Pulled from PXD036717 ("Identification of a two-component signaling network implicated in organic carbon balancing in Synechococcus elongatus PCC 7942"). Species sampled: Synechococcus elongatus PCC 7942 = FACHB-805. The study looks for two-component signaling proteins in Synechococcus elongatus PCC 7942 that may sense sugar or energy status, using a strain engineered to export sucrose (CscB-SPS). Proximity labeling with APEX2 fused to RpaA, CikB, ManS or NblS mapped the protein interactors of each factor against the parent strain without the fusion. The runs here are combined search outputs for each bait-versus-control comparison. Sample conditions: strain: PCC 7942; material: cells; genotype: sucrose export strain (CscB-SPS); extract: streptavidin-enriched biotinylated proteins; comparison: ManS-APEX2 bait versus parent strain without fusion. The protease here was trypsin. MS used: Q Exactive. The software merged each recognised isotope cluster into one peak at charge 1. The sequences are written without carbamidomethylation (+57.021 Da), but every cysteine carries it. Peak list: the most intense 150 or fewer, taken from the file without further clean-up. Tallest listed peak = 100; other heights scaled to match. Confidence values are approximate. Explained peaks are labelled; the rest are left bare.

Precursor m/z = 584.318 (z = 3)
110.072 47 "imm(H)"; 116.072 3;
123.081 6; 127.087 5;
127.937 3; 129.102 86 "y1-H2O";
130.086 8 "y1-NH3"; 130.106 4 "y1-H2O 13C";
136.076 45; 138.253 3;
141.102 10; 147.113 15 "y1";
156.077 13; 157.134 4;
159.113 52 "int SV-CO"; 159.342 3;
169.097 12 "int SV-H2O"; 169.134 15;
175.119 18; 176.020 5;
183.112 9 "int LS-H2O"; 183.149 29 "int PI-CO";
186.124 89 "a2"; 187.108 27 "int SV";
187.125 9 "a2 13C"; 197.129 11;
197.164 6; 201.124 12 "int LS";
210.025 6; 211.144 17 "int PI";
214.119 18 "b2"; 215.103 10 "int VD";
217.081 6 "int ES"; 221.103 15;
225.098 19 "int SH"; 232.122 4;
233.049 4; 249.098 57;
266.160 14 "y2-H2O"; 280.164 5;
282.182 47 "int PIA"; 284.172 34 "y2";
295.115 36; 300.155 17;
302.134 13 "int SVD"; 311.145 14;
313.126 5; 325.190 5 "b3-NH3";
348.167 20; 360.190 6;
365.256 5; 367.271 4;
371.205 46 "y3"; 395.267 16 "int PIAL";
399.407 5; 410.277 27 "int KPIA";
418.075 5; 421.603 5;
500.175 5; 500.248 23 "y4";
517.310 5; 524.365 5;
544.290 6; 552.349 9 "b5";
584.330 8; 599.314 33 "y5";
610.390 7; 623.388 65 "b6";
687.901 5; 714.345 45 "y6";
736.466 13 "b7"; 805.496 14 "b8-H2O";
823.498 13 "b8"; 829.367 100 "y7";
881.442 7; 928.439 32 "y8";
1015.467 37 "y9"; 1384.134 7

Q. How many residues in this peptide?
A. It contains 16 residues.

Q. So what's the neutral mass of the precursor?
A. 1749.932 Da [(m/z − 1.00728) × 3].

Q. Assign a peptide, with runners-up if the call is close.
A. NVKPIALSVDDVESHK [99%]